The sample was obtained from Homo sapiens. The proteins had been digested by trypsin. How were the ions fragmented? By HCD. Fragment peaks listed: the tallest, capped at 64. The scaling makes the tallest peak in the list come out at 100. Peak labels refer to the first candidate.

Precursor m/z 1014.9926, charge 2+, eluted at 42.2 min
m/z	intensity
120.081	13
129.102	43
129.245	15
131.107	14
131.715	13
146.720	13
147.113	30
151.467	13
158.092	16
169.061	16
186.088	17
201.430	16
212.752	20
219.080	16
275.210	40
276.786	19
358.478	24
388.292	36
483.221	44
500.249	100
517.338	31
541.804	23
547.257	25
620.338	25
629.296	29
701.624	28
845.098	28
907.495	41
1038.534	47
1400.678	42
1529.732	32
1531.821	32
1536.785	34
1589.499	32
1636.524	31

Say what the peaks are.
147.113: y1+ +K | 275.210: y2+ +K | 388.292: y3+ +I | 517.338: y4+ +E | 907.495: y8+ | 1038.534: y9+ +M | 1400.678: y12+ +QSF | 1529.732: y13+ +E | 186.088: b2+ +NA | 500.249: b5+ +TNV | 629.296: b6+ +E | 129.102: y1-H2O+ | 169.061: b2-NH3+ | 483.221: b5-NH3+ | 158.092: a2+ | 219.080: int M(ox)A | 120.081: F immonium

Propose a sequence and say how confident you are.
1. NATNVEQSFMTM(ox)AAEIKK (very high, 98%)